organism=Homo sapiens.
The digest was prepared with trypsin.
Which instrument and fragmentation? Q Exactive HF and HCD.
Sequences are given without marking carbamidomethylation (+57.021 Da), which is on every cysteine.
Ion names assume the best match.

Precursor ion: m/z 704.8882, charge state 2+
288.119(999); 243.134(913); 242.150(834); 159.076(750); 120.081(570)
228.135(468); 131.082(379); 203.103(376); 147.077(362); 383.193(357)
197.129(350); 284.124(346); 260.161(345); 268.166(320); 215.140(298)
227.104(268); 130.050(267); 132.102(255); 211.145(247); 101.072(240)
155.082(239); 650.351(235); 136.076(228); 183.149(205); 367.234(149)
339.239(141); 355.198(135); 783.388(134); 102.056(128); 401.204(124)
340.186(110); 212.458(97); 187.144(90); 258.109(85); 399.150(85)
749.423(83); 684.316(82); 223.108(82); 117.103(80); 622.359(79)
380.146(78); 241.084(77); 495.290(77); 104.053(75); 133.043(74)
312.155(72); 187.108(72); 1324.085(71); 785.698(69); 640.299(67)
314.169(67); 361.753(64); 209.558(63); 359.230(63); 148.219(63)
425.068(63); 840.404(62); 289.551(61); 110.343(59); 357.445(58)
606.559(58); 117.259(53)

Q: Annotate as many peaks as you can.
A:
y1	132.102
y2	260.161
y3	359.230
b2	159.076
b3	288.119
b4	401.204
b7	684.316
b8	783.388
b9	840.404
y2-H2O	242.150
y2-NH3	243.134
b4-H2O	383.193
a2	131.082
internal AVG	228.135
internal GPI	268.166
internal PDA	284.124
internal AEL	314.169
internal ELP	340.186
internal VGPI	367.234
immonium Q	101.072
immonium E	102.056

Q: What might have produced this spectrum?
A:
1) SAELPDAVGPIVQL - very high

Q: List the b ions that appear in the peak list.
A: b2, b3, b4, b7, b8 and b9.

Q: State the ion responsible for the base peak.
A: That's b3 at m/z 288.119, in other words the first 3 residues (SAE), charge 1+.

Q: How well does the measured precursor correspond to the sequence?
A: From the calculated m/z, 704.8877, an error of +0.6 ppm follows.

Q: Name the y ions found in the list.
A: y1, y2 and y3.